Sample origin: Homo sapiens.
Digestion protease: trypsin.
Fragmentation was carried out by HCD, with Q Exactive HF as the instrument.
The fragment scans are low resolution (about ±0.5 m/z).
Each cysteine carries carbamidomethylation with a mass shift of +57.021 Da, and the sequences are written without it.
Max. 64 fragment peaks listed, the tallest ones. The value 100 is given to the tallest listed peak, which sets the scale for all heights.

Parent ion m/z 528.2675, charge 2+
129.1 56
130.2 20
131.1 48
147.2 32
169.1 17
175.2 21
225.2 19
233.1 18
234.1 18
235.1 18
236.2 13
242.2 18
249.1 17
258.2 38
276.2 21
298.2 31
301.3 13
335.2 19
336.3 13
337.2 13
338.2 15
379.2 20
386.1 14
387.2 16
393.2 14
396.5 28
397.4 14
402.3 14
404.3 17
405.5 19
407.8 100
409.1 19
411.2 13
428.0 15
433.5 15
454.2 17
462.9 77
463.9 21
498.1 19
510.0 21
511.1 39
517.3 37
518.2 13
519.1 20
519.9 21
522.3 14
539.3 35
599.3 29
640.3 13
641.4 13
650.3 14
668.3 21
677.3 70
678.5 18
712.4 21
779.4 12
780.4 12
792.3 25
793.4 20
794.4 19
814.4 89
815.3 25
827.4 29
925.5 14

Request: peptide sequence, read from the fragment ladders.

At charge 2+, a precursor m/z of 528.2675 gives a neutral mass of 1054.520 Da.

y ions read from the C-terminal end; the starting point is water plus a proton (19.018):
y1 147.2: +128.2 = K/Q
y2 276.2: +129.0 = E
y3 404.3: +128.1 = K/Q
y4 517.3: +113.0 = L/I
y5 677.3: +160.0 = C(+57.02)
y6 814.4: +137.1 = H
From the end of the y ladder to the whole peptide (MH+): 241.1 = a gap that fits K/Q + L/I (order open)

We read the b series from the N-terminus, starting from a proton (1.007):
b2 242.2: +241.2 = a gap that fits K/Q + L/I (order open)
b3 379.2: +137.0 = H
b4 539.3: +160.1 = C(+57.02)

Partial sequence: [gap 241.2]HCL(K/Q)E(K/Q). L stands for leucine or isoleucine, which have the same mass.

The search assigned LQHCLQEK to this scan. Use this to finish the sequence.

Gap 241.2 -> LQ (241.143)
Peptide mass: 1054.523 Da (calculated).

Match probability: 0.99
Assigned peaks: 129.1 y1-H2O+, 147.2 y1+, 225.2 b2-NH3+, 242.2 b2+, 258.2 y2-H2O+, 276.2 y2+, 379.2 b3+, 387.2 y3-NH3+, 404.3 y3+, 407.8 y6++, 517.3 y4+, 518.2 y4+ M+1, 539.3 b4+, 677.3 y5+, 678.5 y5+ M+1, 814.4 y6+, 815.3 y6+ M+1, 925.5 y7-NH3+